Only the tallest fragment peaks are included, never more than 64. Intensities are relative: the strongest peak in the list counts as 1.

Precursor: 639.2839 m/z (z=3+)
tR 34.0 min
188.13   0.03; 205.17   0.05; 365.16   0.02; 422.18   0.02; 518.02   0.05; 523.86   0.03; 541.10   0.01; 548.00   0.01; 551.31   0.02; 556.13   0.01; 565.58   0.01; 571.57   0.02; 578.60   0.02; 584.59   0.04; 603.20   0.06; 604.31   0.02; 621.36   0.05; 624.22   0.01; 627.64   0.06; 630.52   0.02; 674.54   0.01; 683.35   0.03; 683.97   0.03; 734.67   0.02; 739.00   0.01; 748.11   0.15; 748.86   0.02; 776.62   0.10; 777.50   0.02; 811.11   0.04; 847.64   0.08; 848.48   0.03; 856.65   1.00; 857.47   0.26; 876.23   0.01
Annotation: y1 +W at 205.17, y3 +GC[+57.0215] at 422.18, y4 +E at 551.31, b13^2+ at 683.35, b14^2+ +E at 748.11, b15^2+ +G at 776.62, b16^2+ +C[+57.0215] at 856.65
Top hit: RGSQTQSHPDLGTEGC[+57.0215]W (90%)
Modified residues: carbamidomethylation on C16
Molecular formula: C78H118N26O29S
Calculated monoisotopic mass: 1914.8279 Da
Intensity explained: 58%
Observed mass: 1914.830 Da
Order taken from the database: R1-T13

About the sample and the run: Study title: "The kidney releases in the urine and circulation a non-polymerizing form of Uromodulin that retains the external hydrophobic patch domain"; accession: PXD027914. Taxon: Homo sapiens. Proteolytic enzyme: chymotrypsin. Precursor fragmentation: CID. MS2 resolution: low (0.5 m/z tolerance).